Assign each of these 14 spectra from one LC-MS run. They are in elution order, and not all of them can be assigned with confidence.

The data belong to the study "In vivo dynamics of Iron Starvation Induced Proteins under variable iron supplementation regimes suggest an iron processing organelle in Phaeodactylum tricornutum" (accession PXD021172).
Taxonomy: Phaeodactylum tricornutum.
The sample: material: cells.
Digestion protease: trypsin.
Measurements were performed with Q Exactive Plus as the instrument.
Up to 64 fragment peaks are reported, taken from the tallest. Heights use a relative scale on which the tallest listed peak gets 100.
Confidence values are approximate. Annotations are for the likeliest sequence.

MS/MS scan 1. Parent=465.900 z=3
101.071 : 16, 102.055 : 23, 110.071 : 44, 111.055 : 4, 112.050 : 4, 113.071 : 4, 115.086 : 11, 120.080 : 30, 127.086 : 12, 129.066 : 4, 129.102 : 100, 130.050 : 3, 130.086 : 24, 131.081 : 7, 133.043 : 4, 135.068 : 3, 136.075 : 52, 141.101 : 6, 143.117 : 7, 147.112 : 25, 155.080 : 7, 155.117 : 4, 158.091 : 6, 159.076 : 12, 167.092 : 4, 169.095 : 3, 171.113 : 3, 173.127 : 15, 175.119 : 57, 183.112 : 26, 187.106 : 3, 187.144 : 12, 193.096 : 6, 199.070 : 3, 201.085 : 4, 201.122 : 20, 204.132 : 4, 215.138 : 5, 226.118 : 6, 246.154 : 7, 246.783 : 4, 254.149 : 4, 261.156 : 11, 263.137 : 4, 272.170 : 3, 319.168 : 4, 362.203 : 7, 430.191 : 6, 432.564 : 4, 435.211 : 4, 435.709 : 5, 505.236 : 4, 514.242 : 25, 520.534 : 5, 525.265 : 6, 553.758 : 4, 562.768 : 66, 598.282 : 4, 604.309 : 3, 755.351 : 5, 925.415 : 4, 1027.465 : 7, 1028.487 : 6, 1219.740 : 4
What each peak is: immonium E = 102.06; immonium H = 110.07; y1-NH3+ = 158.09; a2+ = 173.13; y1+ = 175.12; b2-H2O+ = 183.11; b2+ = 201.12; internal APG = 226.12; b3-H2O+ = 254.15; y6++ = 435.21; y8-H2O++ = 505.24; y8++ = 514.24; y9-H2O++ = 553.76; y9++ = 562.77; y10++ = 598.28; y8+ = 1027.47
Rank 1: LSAPGTH(+57.02)EELER (prob. 15%); alternatively LSAPGTHE(+57.02)ELER (prob. 10%); alternatively LSAPGTHEE(+57.02)LER (prob. 10%); alternatively LSAPGTHEELE(+57.02)R (prob. 5%)
The peaks do not settle the modification site.

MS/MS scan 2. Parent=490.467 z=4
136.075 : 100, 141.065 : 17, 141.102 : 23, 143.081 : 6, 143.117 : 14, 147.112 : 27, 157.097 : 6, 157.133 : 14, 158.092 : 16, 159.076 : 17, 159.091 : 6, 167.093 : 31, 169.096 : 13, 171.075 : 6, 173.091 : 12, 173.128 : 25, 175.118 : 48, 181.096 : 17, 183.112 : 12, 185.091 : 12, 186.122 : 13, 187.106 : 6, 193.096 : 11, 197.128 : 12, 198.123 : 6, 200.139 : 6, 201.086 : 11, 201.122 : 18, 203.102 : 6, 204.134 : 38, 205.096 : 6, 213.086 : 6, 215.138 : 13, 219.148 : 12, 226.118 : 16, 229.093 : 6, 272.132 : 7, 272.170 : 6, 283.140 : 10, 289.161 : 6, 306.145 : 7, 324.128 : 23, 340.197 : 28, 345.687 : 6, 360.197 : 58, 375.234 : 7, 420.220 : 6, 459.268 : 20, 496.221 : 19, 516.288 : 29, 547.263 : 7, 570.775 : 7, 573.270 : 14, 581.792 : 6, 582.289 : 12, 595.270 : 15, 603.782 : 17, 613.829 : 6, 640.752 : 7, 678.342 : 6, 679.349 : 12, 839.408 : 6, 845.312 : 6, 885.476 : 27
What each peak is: immonium Y = 136.08; y1-NH3+ = 158.09; a1+ = 167.09; y1+ = 175.12; y2-NH3+ = 272.13; y2+ = 289.16; b2+ = 324.13; y3+ = 360.20; y4+ = 459.27; y5+ = 516.29; b10++ = 640.75; y6+ = 679.35; b7+ = 845.31
Rank 1: (+57.02)-HETASM(+15.99)DKFC(+57.02)YGVANR (prob. 55%); alternatively H(+57.02)ETASM(+15.99)DKFC(+57.02)YGVANR (prob. 15%); alternatively HE(+57.02)TASM(+15.99)DKFC(+57.02)YGVANR (prob. 5%)
The peaks do not settle the modification site.

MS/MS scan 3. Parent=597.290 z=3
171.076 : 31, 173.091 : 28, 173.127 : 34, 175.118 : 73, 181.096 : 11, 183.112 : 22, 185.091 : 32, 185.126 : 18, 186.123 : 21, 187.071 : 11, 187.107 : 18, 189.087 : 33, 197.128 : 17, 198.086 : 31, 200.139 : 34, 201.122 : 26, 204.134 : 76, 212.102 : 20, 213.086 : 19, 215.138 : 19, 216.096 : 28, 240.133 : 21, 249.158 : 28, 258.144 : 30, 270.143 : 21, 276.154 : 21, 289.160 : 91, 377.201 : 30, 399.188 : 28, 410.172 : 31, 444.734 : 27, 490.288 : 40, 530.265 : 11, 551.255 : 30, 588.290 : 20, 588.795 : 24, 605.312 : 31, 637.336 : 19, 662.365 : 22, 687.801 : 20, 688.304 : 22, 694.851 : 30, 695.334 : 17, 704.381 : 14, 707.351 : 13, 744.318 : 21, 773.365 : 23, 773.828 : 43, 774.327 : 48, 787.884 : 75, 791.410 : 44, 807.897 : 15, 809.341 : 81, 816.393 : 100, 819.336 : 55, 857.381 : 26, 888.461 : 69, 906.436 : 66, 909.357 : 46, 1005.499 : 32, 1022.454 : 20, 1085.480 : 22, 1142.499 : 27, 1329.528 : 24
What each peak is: b2-H2O+ = 198.09; b2+ = 216.10; y2-H2O+ = 258.14; y2+ = 276.15; y3+ = 377.20; internal PSVD = 399.19; y8++ = 444.73; y4+ = 490.29; y5-NH3+ = 588.29; y5+ = 605.31; y11++ = 637.34; y12++ = 694.85; y6+ = 704.38; b7+ = 774.33; y14++ = 787.88; y7+ = 791.41; y15++ = 816.39; y8+ = 888.46
Rank 1: (+57.02)-TGGEDRTQPSVDLTEK (prob. 55%); alternatively TGGE(+57.02)DRTQPSVDLTEK (prob. 15%)
The peaks do not settle the modification site.

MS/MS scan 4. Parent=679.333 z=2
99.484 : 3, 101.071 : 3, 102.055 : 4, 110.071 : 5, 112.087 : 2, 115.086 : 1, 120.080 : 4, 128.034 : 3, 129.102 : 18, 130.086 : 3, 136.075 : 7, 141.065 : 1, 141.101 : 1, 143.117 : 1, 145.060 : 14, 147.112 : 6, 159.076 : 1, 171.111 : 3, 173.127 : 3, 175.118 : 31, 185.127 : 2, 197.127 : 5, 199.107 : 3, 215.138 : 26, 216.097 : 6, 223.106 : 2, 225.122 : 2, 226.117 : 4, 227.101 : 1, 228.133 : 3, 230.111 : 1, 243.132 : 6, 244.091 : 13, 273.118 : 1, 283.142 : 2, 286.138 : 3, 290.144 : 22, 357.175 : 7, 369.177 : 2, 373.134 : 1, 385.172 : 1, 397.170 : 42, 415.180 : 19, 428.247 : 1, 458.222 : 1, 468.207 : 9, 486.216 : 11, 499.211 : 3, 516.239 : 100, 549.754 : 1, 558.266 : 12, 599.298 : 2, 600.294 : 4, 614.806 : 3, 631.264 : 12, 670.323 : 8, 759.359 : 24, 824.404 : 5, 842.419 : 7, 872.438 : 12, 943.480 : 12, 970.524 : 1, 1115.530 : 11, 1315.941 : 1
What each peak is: a1+ = 102.06; immonium R-NH3 = 112.09; y1+ = 175.12; internal AI = 185.13; internal PE-CO = 199.11; a2+ = 215.14; internal D(+57.02)A-CO = 216.10; b2-H2O+ = 225.12; internal PE = 227.10; b2+ = 243.13; internal D(+57.02)A = 244.09; y2-NH3+ = 273.12; internal LD(+57.02) = 286.14; y2+ = 290.14; internal LD(+57.02)A = 357.18; b3-H2O+ = 397.17; b3+ = 415.18; internal AIKD = 428.25; a4+ = 458.22; b4-H2O+ = 468.21; b4+ = 486.22; y4-NH3+ = 499.21; y4+ = 516.24; y9-NH3++ = 549.75; y9++ = 558.27; b5+ = 599.30; y10++ = 614.81; y5+ = 631.26; parent-H2O++ = 670.32; y6+ = 759.36; b7-H2O+ = 824.40; b7+ = 842.42; y7+ = 872.44; y8+ = 943.48; y9+ = 1115.53
Rank 1: ELD(+57.02)AIKDPEDR (prob. 90%)
PTMs: carbamidomethylation on D3
Explained intensity: 80%
Protein match: Carbonic anhydrase (CA, Q945G8)
Species: Phaeodactylum tricornutum
Order not shown by the fragments: P8-E9

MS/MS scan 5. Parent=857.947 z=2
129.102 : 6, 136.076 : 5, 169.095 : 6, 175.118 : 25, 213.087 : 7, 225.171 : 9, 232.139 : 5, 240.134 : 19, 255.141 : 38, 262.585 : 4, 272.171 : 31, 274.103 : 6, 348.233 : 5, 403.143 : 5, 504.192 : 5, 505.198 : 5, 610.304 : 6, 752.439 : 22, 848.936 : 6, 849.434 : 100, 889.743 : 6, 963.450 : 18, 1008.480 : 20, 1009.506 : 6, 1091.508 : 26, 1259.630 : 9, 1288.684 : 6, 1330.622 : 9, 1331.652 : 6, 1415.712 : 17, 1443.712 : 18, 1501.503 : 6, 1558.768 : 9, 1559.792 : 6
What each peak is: immonium Y = 136.08; internal AP = 169.10; y1+ = 175.12; internal APA = 240.13; y2-NH3+ = 255.14; y2+ = 272.17; internal E(+57.02)S = 274.10; y8+ = 752.44; parent-H2O++ = 848.94; parent-NH3++ = 849.43; b7+ = 963.45; b9+ = 1091.51; y12+ = 1259.63; b12+ = 1330.62; b13+ = 1443.71; y14+ = 1558.77
Rank 1: RIE(+57.02)SYQEGAPAAIPR (prob. 60%); alternatively (+57.02)-RIESYQEGAPAAIPR (prob. 5%)
The peaks do not settle the modification site.

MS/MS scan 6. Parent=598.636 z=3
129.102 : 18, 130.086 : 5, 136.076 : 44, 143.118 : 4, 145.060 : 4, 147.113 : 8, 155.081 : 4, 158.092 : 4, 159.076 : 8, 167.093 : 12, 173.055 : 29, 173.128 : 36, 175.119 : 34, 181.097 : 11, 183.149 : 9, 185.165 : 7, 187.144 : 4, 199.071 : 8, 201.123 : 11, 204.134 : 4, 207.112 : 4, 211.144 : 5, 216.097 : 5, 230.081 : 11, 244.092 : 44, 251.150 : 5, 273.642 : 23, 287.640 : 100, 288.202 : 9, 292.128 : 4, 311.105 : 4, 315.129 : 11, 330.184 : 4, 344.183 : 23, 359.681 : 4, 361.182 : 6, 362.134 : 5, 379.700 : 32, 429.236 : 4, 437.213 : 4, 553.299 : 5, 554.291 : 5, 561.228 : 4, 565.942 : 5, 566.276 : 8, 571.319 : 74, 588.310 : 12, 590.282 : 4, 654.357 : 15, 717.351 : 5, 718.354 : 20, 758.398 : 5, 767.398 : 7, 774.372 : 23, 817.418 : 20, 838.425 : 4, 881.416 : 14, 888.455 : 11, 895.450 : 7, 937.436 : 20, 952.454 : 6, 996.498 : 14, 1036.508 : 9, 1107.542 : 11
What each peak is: immonium Y = 136.08; y1-NH3+ = 158.09; y1+ = 175.12; internal GEG = 244.09; b2+ = 251.15; b4++ = 287.64; y2+ = 288.20; b5++ = 344.18; b6++ = 379.70; b7++ = 429.24; b3+ = 437.21; y5+ = 588.31; y6+ = 717.35; b6+ = 758.40; y7+ = 774.37; y8+ = 937.44; y9+ = 1036.51; y10+ = 1107.54
Rank 1: HLE(+57.02)HIAVYGEGNELR (prob. 55%); alternatively HLEH(+57.02)IAVYGEGNELR (prob. 15%)
The peaks do not settle the modification site.

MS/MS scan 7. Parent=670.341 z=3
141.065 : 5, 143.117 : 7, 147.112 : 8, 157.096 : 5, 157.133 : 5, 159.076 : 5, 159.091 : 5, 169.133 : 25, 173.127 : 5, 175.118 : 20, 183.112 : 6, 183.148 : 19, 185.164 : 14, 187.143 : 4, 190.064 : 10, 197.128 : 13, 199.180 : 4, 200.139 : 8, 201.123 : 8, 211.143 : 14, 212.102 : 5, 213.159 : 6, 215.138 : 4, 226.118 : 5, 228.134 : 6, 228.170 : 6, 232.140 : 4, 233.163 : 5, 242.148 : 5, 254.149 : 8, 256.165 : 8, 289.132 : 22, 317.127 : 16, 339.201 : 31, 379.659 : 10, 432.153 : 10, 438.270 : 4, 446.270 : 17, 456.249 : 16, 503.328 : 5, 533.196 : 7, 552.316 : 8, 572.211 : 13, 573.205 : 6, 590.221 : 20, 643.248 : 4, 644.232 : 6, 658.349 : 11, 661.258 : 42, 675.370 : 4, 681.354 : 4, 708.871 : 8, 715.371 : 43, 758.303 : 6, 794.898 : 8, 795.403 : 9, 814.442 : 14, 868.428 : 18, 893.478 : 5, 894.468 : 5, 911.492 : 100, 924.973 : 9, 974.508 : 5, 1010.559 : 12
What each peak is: internal TG-H2O = 141.07; internal VG = 157.10; internal TG = 159.08; internal VP-CO = 169.13; y1+ = 175.12; internal PI-CO = 183.15; internal TL-CO = 187.14; a1+ = 190.06; internal VP = 197.13; internal QV-CO = 200.14; internal PI = 211.14; internal TL = 215.14; internal GAP = 226.12; internal QV = 228.13; y2+ = 232.14; internal IQ = 242.15; internal PVG = 254.15; a2+ = 289.13; b2+ = 317.13; internal PIQ = 339.20; b3+ = 432.15; internal PIQV = 438.27; y4+ = 446.27; y9++ = 456.25; b4+ = 533.20; b5-H2O+ = 572.21; b5+ = 590.22; b6-H2O+ = 643.25; y6+ = 658.35; b6+ = 661.26; y7+ = 715.37; y8+ = 814.44; y9-H2O+ = 893.48; y9-NH3+ = 894.47; y9+ = 911.49; y10+ = 1010.56
Rank 1: (+57.02)-C(+57.02)VDTGAPIQVPVGPDTLGR (prob. 70%)

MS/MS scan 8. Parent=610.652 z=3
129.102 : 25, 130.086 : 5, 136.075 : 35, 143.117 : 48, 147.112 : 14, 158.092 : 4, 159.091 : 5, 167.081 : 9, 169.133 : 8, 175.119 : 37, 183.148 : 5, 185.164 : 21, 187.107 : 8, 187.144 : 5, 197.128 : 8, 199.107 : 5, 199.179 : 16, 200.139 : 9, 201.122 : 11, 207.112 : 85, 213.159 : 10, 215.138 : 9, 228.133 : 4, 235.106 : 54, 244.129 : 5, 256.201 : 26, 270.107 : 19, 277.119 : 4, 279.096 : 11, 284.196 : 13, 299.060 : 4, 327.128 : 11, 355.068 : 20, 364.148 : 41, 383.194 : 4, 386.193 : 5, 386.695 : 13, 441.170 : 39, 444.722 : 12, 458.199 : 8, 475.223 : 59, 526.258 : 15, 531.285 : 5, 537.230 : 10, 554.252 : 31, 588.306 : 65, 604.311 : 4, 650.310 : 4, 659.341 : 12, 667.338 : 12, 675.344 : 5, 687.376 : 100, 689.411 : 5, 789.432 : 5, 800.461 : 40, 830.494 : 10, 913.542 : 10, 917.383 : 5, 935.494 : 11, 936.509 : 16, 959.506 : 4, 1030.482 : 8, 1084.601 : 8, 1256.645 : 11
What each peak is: y1-NH3+ = 158.09; y1+ = 175.12; internal IV-CO = 185.16; internal NI-CO = 200.14; a2+ = 207.11; internal IV = 213.16; internal NI = 228.13; b2+ = 235.11; internal PD(+57.02) = 270.11; internal FE = 277.12; internal PD(+57.02)G = 327.13; b3+ = 364.15; internal LPD(+57.02) = 383.19; internal PD(+57.02)GN = 441.17; y4-NH3+ = 458.20; y4+ = 475.22; internal PD(+57.02)GNI = 554.25; y5+ = 588.31; internal PD(+57.02)GNII = 667.34; y6+ = 687.38; y7+ = 800.46; y8+ = 913.54; b8+ = 917.38; b9+ = 1030.48; y10+ = 1084.60; y11+ = 1256.65
Rank 1: SFELPD(+57.02)GNIIVIGNER (prob. 70%)

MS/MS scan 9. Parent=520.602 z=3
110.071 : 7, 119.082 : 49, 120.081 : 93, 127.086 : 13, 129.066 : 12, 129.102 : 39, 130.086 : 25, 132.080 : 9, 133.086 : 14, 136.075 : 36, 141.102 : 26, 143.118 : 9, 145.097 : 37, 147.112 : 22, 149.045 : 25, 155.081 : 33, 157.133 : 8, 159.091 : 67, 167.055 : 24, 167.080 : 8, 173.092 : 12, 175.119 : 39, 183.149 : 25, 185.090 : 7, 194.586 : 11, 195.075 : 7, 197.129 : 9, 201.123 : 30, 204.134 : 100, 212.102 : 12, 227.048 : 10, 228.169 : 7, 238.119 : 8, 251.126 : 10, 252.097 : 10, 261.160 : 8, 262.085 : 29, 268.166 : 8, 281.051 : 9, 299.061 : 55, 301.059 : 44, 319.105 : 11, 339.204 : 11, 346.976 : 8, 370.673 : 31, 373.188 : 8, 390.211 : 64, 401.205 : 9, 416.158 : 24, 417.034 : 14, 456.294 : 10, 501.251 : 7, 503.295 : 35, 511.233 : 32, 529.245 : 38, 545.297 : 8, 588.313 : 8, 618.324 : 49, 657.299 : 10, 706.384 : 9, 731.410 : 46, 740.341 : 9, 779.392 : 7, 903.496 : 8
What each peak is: nothing assigned
Rank 1: no peptide assigned

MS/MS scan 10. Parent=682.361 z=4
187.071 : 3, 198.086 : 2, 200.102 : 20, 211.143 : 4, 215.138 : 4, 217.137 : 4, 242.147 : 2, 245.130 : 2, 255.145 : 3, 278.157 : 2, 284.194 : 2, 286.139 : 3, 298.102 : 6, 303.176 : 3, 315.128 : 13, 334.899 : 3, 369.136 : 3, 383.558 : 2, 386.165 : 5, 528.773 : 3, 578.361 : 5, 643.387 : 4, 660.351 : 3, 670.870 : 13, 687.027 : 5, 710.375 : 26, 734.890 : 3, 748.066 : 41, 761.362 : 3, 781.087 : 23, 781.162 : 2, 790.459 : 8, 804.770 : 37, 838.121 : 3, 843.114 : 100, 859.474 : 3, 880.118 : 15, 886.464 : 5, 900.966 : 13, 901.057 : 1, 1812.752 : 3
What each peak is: internal DA = 187.07; b2+ = 200.10; internal TL = 215.14; internal LQ = 242.15; internal AVL = 284.19; internal DAV = 286.14; b3-NH3+ = 298.10; y2+ = 303.18; b3+ = 315.13; b4-NH3+ = 369.14; b4+ = 386.17; y6+ = 643.39; y19+++ = 710.38; y20+++ = 748.07; y21+++ = 781.09; y7+ = 790.46; y22+++ = 804.77; y23+++ = 843.11; y16++ = 900.97
Rank 1: AQDAVLATRPFSETLQSVFGGLIQR with a sodium ion in place of a proton (+21.982 Da) (unlocalised) (prob. 40%)

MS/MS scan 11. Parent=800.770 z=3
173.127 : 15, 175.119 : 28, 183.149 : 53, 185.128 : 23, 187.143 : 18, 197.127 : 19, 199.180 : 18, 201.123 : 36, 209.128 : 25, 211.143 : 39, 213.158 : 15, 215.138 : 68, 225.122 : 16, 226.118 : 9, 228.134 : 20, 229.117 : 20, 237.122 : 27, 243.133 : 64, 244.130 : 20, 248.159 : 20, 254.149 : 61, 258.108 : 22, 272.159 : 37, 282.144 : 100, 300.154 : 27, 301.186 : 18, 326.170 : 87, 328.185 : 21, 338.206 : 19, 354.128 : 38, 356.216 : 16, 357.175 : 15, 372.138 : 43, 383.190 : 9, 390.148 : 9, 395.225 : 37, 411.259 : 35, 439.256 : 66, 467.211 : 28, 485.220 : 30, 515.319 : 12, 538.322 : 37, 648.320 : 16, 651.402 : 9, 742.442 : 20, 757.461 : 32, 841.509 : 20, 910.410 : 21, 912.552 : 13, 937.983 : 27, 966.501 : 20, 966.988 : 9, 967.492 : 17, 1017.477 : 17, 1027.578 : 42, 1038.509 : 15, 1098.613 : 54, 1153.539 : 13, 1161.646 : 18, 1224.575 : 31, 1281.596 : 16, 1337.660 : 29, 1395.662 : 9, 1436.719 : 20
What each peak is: a2+ = 215.14; b2-H2O+ = 225.12; b2+ = 243.13; y2+ = 248.16; internal IAD = 300.15; b3-H2O+ = 338.21; b3+ = 356.22; internal PID(+57.02) = 383.19; y6+ = 648.32; y8+ = 910.41; y17++ = 966.50; y9+ = 1038.51; y10+ = 1153.54; y11+ = 1224.58; y12+ = 1337.66; y13+ = 1436.72
Rank 1: EILLPID(+57.02)IVIADKFDAEAETK (prob. 55%)

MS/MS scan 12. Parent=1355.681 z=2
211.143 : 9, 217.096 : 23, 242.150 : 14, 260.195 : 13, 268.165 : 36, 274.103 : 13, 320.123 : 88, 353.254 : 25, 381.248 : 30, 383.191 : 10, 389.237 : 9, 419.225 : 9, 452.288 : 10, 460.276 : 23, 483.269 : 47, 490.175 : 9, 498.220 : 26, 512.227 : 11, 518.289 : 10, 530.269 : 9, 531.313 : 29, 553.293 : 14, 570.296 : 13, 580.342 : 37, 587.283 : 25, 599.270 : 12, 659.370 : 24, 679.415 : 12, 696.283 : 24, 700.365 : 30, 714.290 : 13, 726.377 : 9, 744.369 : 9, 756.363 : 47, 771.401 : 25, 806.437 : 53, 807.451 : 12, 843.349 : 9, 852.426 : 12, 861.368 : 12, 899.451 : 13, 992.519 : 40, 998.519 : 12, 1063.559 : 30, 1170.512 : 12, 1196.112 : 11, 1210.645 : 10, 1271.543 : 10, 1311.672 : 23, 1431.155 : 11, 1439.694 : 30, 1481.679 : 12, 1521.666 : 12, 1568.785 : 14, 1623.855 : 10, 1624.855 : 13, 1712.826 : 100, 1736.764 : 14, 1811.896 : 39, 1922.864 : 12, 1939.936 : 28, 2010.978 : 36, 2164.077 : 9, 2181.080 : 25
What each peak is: internal PL = 211.14; internal GLA = 242.15; y2+ = 260.20; internal PLG = 268.17; internal GSE = 274.10; b2+ = 320.12; internal PLGL = 381.25; internal D(+57.02)PL = 383.19; y3+ = 389.24; internal PLGLA = 452.29; y4+ = 460.28; b4+ = 530.27; y5+ = 531.31; internal PLGLAQ = 580.34; b5+ = 587.28; y6+ = 659.37; b6+ = 700.37; b7+ = 771.40; y7+ = 806.44; b8+ = 899.45; y8+ = 992.52; b9+ = 998.52; y9+ = 1063.56; y22++ = 1196.11; y10+ = 1210.65; y11+ = 1311.67; y13+ = 1568.79; y15+ = 1712.83; y16+ = 1811.90; y17+ = 1939.94; y18+ = 2010.98; y20-NH3+ = 2164.08; y20+ = 2181.08
Rank 1: FD(+57.02)PLGLAQVGSEQTFAWFQAAELK (prob. 40%); alternatively (+57.02)-FDPLGLAQVGSEQTFAWFQAAELK (prob. 30%)
The peaks do not settle the modification site.

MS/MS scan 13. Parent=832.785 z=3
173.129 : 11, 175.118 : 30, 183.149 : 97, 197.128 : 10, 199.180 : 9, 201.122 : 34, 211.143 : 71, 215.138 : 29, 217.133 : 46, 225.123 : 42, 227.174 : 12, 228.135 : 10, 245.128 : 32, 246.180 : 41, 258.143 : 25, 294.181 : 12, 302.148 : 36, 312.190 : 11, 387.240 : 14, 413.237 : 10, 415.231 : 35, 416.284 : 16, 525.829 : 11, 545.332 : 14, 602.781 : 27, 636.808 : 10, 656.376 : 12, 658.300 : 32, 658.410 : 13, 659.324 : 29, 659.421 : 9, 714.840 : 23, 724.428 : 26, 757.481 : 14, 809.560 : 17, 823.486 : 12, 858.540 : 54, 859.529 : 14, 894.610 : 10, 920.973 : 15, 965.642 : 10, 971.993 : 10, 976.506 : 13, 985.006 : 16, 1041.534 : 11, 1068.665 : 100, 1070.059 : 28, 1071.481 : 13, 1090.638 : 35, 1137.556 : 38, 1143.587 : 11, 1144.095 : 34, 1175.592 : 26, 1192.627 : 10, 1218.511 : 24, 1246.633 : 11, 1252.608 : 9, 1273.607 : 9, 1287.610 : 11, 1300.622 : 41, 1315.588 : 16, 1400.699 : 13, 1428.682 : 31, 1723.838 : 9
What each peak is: y3++ = 173.13; a2+ = 183.15; internal LT-H2O = 197.13; internal LS = 201.12; b2+ = 211.14; internal LT = 215.14; internal PF-CO = 217.13; internal PF = 245.13; y2+ = 246.18; internal PLT-H2O = 294.18; internal PFG = 302.15; internal PLT = 312.19; a4+ = 387.24; internal VLEA = 413.24; b4+ = 415.23; y4+ = 416.28; y10-H2O++ = 525.83; y5+ = 545.33; b6+ = 656.38; y6+ = 658.41; y7+ = 757.48; y8+ = 858.54; y17++ = 920.97; y18-NH3++ = 976.51; y18++ = 985.01; y10+ = 1068.67; y20++ = 1070.06; b11+ = 1137.56; y21++ = 1143.59; b12+ = 1300.62; b13+ = 1428.68
Rank 1: LPFGLQLSDGSYQPLTVLEAVVK plus a sodium ion in place of a proton (+21.982 Da), site not determined (prob. 90%)
Protein match: Uncharacterized protein (PTTT1_LOCUS44190, A0A8J9XB89)
Species: Phaeodactylum tricornutum

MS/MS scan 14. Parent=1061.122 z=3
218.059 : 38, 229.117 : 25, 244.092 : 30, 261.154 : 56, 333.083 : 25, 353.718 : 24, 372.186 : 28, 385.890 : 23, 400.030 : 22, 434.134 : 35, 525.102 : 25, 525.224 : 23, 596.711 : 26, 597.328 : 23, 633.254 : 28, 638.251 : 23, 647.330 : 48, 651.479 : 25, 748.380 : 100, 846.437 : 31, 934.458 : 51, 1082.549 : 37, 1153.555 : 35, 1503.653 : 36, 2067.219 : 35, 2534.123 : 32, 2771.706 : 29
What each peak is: b2+ = 218.06; internal LD = 229.12; y2+ = 261.15; b3+ = 333.08; y3-H2O+ = 372.19; b4+ = 434.13; y6+ = 647.33; y7+ = 748.38; y8+ = 934.46
Rank 1: GC(+57.02)DTADC(+57.02)NDDAVHALDEAVAFWTGSLEGK(+57.02) (prob. 15%); alternatively GC(+57.02)DTADC(+57.02)NDDAVHALDEAVAFWTGSLE(+57.02)GK (prob. 15%)
The peaks do not settle the modification site.